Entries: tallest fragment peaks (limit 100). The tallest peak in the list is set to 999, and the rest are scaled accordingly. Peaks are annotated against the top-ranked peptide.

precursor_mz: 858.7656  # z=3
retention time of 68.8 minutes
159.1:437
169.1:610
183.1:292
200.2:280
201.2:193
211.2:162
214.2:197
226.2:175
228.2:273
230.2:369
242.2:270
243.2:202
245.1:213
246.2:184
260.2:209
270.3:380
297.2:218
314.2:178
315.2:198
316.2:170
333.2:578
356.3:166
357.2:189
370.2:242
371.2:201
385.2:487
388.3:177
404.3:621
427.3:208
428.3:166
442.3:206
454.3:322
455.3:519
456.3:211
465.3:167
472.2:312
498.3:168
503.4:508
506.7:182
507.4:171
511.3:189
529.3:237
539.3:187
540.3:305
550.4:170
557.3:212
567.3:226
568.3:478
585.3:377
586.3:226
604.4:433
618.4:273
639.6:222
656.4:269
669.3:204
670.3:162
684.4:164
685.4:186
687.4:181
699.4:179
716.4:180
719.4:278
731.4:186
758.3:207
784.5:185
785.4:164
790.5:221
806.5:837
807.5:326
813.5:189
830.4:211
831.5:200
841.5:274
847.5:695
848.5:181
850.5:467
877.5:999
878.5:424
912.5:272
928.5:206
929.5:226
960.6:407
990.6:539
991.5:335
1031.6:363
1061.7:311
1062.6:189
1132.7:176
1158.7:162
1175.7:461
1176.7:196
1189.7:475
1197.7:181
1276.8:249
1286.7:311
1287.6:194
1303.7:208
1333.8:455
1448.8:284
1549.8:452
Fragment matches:
y2: 260.2
y3: 388.3
y4: 503.4
y5: 618.4
y6: 719.4
y7: 806.5
y8: 877.5
y9: 990.6
y10: 1061.7
y11: 1175.7
y12: 1303.7
b2: 228.2
b3: 357.2
b4: 472.2
b5: 585.3
b6: 716.4
b7: 830.4
b8: 929.5
b17++: 928.5
y2-H2O: 242.2
b2-NH3: 211.2
b4-H2O: 454.3
b4-NH3: 455.3
b5-H2O: 567.3
b5-NH3: 568.3
b6-NH3: 699.4
b8-NH3: 912.5
a2: 200.2
a5: 557.3
b4-NH3 M+1: 456.3
y7 M+1: 807.5
y8 M+1: 878.5
y9 M+1: 991.5
y10 M+1: 1062.6
y11 M+1: 1176.7
Peptide call: QVEDIMNVTQIQNALASTDDQIK
Probability correct: 99%
Competing matches: n/a
PTMs: none | Matched intensity: 40% | From protein: 73 kDa paraflagellar rod protein (PFRC, Q26789) | Residues: 166-188 | Taxon: Trypanosoma brucei | Precursor neutral mass: 2573.275 Da

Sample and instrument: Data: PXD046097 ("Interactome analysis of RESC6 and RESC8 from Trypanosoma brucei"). Origin (species): Trypanosoma brucei. Sample conditions: strain: procyclic form 29-13; material: mitochondrial extract; extract: streptavidin pulldown of biotinylated proteins; genotype: parental (no TurboID). Digestion: trypsin. MS/MS on Orbitrap Fusion Lumos, fragmentation by HCD. Fragments were measured at unit resolution, so match them within 0.5 m/z.